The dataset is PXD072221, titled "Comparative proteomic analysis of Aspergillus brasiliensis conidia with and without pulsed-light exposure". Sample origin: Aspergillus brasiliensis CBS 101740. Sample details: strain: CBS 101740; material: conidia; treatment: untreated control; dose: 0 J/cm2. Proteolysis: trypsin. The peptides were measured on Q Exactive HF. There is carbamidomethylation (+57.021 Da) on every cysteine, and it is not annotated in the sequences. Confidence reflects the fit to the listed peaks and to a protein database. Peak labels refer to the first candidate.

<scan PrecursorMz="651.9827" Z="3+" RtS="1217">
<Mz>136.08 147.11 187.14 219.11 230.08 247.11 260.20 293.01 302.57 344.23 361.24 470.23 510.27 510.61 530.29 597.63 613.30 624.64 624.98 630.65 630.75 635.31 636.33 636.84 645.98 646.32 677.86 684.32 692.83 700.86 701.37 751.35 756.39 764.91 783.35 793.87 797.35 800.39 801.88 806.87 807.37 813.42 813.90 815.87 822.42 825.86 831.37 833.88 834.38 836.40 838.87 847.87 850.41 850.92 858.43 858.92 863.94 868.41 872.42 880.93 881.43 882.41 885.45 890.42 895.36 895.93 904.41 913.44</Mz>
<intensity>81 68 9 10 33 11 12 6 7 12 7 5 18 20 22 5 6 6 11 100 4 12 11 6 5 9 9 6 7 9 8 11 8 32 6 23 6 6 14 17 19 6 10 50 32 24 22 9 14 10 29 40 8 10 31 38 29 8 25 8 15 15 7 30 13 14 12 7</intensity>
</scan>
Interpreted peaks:
ion	m/z
y_1 +K	147.11
y_2 +I	260.20
y_3 +T	361.24
y_6^2 +RGI	344.23
y_9^2 +EQD	530.29
y_11^2 +PD	636.33
y_13^2 +TR	764.91
y_13^3	510.27
y_14^2 +D	822.42
b_7	895.36
b_13^2	797.35
b_14^2 +T	847.87
b_15^2 +I	904.41
y_13-NH3^2	756.39
y_14-H2O^2	813.42
y_14-NH3^2	813.90
b_2-CH4SO	247.11
b_7-CH4SO	831.37
b_14-H2O^2	838.87
precursor-CH4SO^3	630.65
precursor-H2O^3	645.98
int DTRP	470.23
imm. Y	136.08
y_13^3 13C	510.61
precursor-H2O^3 13C	646.32
Leading candidate: YM[+15.9949]DTRPDEQDRGITIK - very high
Modifications: oxidation on M2
Chemical formula: C81H132N24O30S
Monoisotopic mass: 1952.9262 Da
Mass error: +0.0 ppm
Cleavages seen: 8 of 15
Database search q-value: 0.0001
Protein match: Elongation factor 2 (ASPBRDRAFT_400991, A0A1L9UWY7)
Protein positions: 44-59
Taxon: Aspergillus brasiliensis